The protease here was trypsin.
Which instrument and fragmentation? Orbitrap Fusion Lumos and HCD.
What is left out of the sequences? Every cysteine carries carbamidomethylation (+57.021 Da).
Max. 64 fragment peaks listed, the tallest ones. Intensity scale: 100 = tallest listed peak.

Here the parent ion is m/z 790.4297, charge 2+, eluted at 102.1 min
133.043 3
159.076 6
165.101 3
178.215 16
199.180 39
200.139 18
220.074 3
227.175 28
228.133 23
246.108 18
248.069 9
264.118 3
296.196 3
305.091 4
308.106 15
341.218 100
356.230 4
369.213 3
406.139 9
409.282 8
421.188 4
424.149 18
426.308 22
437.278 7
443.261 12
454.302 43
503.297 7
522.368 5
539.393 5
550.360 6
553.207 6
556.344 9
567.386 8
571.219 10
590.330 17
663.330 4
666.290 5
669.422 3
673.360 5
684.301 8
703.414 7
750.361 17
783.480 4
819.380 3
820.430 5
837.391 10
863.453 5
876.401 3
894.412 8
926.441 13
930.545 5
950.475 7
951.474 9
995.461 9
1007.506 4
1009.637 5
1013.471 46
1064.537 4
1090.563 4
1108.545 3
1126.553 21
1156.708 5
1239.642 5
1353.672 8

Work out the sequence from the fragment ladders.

Precursor record: m/z 790.4297 | charge 2+ | neutral mass 1578.845 Da.

y series, C-terminal end first, starting from the mass of water plus a proton (19.018):
y? 264.118: +245.100 = possibly M + N
y? 424.149: +160.031 = C(+57.02)
y? 571.219: +147.070 = F
y? 684.301: +113.082 = L/I
y? 926.441: +242.140 = possibly E + L/I, or K + N
y? 1013.471: +87.030 = S
y? 1126.553: +113.082 = L/I
y? 1239.642: +113.089 = L/I
y? 1353.672: +114.030 = N
Gap between the last y ion and the whole peptide (MH+): 226.18 = a gap consistent with L/I + L/I

The b-ion series, read from the N-terminus, with a start of 1.007 (one proton):
b2 227.175: +226.168 = a gap consistent with L/I + L/I
b3 341.218: +114.043 = N
b4 454.302: +113.084 = L/I
b5 567.386: +113.084 = L/I
b? 1009.637: +442.251 = a stretch that the mass alone does not identify
b? 1156.708: +147.071 = F

Combined: [gap 226.168]NLLS[gap 242.140]LFC[gap 245.100]. These steps give only the mass of each gap. L stands for leucine or isoleucine, which have the same mass.

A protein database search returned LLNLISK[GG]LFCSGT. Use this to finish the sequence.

LL weighs 226.168, for the gap of 226.168.
K[GG] weighs 242.138, for the gap of 242.140.
SGT weighs 245.101, for the gap of 245.100.
Peptide mass: 1578.844 Da (calculated).

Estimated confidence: 99%
Explained peaks:
- y3, 264.118
- y4, 424.149
- y5, 571.219
- y6, 684.301
- y7, 926.441
- y8, 1013.471
- y9, 1126.553
- y10, 1239.642
- y11, 1353.672
- b2, 227.175
- b3, 341.218
- b4, 454.302
- b5, 567.386
- b8, 1009.637
- b9, 1156.708
- y2-H2O, 159.076
- y3-H2O, 246.108
- y4-H2O, 406.139
- y5-H2O, 553.207
- y6-H2O, 666.290
- y8-H2O, 995.461
- y9-H2O, 1108.545
- b4-NH3, 437.278
- b5-NH3, 550.360
- a2, 199.180
- a4, 426.308
- a5, 539.393
- internal-LN-CO, 200.139
- internal-CS-CO, 220.074
- internal-LN, 228.133
- internal-CS, 248.069
- internal-CSG, 305.091
- internal-FC, 308.106
- internal-K[GG]L, 356.230
- internal-LFC, 421.188
- internal-ISK[GG], 443.261
- internal-K[GG]LF, 503.297
- internal-LISK[GG], 556.344
- internal-SK[GG]LF, 590.330
- internal-K[GG]LFC, 663.330
- imm(C(cam)), 133.043